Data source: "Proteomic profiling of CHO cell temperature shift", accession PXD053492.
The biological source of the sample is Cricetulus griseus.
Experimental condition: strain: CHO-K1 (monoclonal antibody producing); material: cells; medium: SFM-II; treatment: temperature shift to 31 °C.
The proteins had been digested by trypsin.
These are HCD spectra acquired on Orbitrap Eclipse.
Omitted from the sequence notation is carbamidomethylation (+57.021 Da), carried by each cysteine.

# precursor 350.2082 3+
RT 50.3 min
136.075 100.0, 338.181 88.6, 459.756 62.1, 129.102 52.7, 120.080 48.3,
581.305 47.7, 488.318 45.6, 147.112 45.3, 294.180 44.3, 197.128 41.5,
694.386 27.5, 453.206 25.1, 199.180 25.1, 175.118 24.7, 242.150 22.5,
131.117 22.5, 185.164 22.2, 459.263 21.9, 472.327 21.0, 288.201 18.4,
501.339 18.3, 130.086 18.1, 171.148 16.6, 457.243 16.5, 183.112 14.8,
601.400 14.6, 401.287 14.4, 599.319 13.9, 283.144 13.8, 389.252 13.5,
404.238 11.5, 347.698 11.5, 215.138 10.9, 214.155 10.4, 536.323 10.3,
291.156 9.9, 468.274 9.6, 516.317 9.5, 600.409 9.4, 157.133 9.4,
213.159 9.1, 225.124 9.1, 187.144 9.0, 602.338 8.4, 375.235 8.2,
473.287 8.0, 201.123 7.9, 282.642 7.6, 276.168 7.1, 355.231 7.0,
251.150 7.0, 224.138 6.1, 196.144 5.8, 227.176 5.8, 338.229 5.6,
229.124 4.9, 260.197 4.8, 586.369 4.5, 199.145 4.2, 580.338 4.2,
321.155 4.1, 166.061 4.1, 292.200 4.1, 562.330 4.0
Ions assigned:
175.118,y(1) +R
338.181,y(2) +Y
453.206,y(3) +D
581.305,y(4) +K
291.156,y(4)^2
694.386,y(5) +I
347.698,y(5)^2
404.238,y(6)^2 +L
468.274,y(7)^2 +Q
242.150,b(2) +LQ
355.231,b(3) +L
321.155,y(2)-NH3
282.642,y(4)-NH3^2
459.263,y(7)-H2O^2
459.756,y(7)-NH3^2
224.138,b(2)-H2O
225.124,b(2)-NH3
214.155,a(2)
199.180,int. LI-CO
227.176,int. LI
136.075,imm. Y
ID: LQLIKDYR - 99%
Modified residues: none
Formula: C48H81N13O13
Explained intensity: 44%
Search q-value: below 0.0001
Residues whose order the peaks leave open: none